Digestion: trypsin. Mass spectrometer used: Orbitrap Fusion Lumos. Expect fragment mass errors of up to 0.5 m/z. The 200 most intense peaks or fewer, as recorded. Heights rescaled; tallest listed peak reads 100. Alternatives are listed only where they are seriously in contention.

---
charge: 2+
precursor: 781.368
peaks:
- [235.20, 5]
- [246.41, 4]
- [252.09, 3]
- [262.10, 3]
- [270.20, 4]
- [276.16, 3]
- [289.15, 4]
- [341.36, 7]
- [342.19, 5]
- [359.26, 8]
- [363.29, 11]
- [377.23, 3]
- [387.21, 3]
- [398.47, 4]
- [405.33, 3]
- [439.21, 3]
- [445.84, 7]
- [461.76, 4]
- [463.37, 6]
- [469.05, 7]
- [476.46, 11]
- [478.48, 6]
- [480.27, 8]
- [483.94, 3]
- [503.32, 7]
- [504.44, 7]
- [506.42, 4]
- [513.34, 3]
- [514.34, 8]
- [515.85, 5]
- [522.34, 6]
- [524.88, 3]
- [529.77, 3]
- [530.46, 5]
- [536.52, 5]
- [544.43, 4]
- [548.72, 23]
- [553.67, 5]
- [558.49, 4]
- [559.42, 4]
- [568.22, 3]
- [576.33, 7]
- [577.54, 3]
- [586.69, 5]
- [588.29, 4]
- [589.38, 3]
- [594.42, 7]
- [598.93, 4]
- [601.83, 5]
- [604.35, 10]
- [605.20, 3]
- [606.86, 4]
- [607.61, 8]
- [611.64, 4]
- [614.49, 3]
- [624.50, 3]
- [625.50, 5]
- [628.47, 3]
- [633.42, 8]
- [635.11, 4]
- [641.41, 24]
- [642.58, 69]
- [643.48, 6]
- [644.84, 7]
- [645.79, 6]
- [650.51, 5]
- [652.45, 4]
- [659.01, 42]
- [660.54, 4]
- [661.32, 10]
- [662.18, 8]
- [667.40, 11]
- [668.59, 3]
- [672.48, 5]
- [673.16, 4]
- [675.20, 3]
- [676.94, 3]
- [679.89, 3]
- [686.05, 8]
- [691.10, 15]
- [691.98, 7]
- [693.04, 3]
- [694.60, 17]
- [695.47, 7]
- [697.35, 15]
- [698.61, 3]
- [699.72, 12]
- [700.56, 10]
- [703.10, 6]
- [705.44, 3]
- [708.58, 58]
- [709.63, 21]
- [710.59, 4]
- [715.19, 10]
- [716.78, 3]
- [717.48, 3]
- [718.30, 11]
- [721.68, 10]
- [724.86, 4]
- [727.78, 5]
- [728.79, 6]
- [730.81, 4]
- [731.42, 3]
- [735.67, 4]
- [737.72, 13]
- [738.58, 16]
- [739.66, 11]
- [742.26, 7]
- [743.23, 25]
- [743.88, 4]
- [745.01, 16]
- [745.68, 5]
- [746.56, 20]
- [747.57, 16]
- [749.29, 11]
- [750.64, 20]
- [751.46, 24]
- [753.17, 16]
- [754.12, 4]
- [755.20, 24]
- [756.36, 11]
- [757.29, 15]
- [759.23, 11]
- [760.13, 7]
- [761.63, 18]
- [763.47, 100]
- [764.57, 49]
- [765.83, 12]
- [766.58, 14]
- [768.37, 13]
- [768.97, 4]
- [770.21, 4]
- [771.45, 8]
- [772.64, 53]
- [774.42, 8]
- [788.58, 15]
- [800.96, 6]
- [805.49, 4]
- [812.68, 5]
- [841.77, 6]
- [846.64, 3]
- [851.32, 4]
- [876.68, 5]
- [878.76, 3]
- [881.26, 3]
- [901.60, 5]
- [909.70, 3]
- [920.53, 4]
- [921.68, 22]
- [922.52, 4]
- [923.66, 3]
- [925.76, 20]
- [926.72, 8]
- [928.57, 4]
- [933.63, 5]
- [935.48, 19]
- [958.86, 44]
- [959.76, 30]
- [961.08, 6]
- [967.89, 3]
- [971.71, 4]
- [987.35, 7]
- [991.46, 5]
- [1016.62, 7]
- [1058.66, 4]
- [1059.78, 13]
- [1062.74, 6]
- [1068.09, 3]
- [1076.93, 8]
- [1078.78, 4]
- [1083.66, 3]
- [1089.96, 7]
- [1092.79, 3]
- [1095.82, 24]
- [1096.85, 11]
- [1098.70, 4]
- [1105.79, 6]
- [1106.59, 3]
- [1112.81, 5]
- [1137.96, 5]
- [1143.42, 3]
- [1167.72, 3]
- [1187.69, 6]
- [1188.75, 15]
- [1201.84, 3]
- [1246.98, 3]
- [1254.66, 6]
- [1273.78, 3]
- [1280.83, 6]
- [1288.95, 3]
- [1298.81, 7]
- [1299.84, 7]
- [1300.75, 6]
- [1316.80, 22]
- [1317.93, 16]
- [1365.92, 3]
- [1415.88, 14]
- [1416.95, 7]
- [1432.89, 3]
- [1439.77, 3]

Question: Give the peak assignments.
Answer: y11^2 = 642.58, b12^2 = 708.58, p-18^2 = 772.64, y8 = 958.86, b11^2 = 659.01, y8+i = 959.76, y9 = 1095.82, y5 = 641.41, y9^2 = 548.72, b8 = 921.68, b11 = 1316.80, a7 = 746.56, b11+i = 1317.93, y6 = 788.58, b12 = 1415.88, y9+i = 1096.85, b5 = 604.35, b7 = 774.42, y4 = 504.44, b11-18 = 1298.81, b12+i = 1416.95, b11-18+i = 1299.84, b10 = 1187.69, b9 = 1058.66, b8+i = 922.52, y2 = 246.41, y9-17 = 1078.78, y5-17 = 624.50, b5+i = 605.20

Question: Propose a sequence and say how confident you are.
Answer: YDSTHGIFHEEVK
Match confidence: very strong